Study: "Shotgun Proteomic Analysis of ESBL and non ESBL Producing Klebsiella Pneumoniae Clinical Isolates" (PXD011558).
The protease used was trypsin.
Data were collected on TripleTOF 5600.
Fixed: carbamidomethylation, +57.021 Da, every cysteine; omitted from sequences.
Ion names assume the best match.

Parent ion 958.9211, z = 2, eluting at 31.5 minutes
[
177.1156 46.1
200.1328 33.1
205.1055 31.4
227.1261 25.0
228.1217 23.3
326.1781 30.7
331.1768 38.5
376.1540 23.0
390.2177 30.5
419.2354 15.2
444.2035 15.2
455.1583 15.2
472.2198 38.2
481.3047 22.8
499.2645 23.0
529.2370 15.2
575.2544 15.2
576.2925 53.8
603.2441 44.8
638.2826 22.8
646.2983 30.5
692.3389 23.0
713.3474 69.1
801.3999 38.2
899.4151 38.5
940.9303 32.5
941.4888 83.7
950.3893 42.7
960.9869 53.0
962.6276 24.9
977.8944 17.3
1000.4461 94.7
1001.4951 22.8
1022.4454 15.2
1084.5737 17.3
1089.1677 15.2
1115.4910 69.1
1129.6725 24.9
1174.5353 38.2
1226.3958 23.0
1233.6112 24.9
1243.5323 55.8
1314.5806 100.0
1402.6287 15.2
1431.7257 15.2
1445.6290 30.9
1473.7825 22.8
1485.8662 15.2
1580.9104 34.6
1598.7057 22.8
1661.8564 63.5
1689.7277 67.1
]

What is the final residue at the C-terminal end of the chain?
Arginine, symbol R.

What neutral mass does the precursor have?
M = (m/z − 1.00728) × 2 = 1915.828 Da.

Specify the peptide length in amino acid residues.
Peptide length = 15 residues.

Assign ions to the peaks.
390.2177 is y(3), 576.2925 is y(4), 713.3474 is y(5), 899.4151 is y(6), 1000.4461 is y(7), 1115.4910 is y(8), 1243.5323 is y(9), 1314.5806 is y(10), 1445.6290 is y(11), 1689.7277 is y(13), 472.2198 is b(4), 603.2441 is b(5), 200.1328 is a(2), 444.2035 is a(4), 575.2544 is a(5), 950.3893 is p-NH3²⁺, 638.2826 is int. WHWQ

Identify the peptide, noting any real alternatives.
- NLDEMAQDTWHWQSR (fairly confident)

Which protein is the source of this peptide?
UDP-glucose 4-epimerase (galE_2, A0A378BIX7), residues 253 to 267 (not unique: other genes encoding it, 2).

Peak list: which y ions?
y3, y4, y5, y6, y7, y8, y9, y10, y11 and y13.

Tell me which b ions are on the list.
b4 and b5.